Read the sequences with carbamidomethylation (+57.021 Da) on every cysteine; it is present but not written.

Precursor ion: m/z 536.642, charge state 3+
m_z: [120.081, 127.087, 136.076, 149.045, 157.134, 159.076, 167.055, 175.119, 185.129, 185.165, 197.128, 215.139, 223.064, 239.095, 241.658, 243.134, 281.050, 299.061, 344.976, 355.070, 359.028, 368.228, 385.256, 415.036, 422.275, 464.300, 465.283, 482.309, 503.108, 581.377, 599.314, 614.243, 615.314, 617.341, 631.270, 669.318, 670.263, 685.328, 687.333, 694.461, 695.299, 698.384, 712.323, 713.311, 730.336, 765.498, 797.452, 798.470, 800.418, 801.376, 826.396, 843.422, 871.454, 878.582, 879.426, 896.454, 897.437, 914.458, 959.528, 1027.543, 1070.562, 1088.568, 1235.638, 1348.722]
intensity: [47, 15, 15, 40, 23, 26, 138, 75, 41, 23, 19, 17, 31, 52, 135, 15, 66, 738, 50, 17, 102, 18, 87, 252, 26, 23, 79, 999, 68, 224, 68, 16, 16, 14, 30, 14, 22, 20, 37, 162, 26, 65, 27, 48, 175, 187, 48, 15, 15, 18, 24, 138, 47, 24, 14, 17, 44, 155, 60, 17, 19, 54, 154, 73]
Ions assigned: y1 at 175.12 | y3 at 385.26 | y4 at 482.31 | y4²⁺ at 241.66 | y5 at 581.38 | y6 at 694.46 | y7 at 765.50 | y8 at 878.58 | b2 at 159.08 | b6 at 631.27 | b7 at 730.34 | b8 at 843.42 | b9 at 914.46 | b10 at 1027.54 | y3-NH3 at 368.23 | y4-H2O at 464.30 | y4-NH3 at 465.28 | b6-NH3 at 614.24 | b7-H2O at 712.32 | b7-NH3 at 713.31 | b8-NH3 at 826.40 | b9-H2O at 896.45 | b9-NH3 at 897.44 | int. IA-CO at 157.13 | int. IA at 185.13 | int. VP at 197.13
Putative peptide: ASGK[+43.0058]DEVIALVPPIR - 0.65; [+43.0058]-ASGKDEVIALVPPIR - 0.05
Localization is not certain.
Precursor neutral mass: 1606.904 Da

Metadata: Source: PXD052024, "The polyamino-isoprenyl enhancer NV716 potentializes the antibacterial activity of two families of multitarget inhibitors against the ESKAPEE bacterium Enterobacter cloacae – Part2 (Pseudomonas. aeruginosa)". The sample analysed here came from Pseudomonas aeruginosa BWHPSA046. Lysate (1 mg/mL) incubated with CyC32yne 200 µM or DMSO overnight; click reaction with desthiobiotin-PEG3-azide; acetone precipitation; streptavidin enrichment; in-gel trypsin digestion; nanoLC-MS/MS on Q Exactive Plus (HCD). The sample: strain: PAO1; material: total cell lysate; extract: streptavidin enrichment of desthiobiotin-clicked proteins. For digestion, trypsin was used. MS instrument: Q Exactive Plus. Fragments with a clear isotope pattern were recalculated as singly charged ions.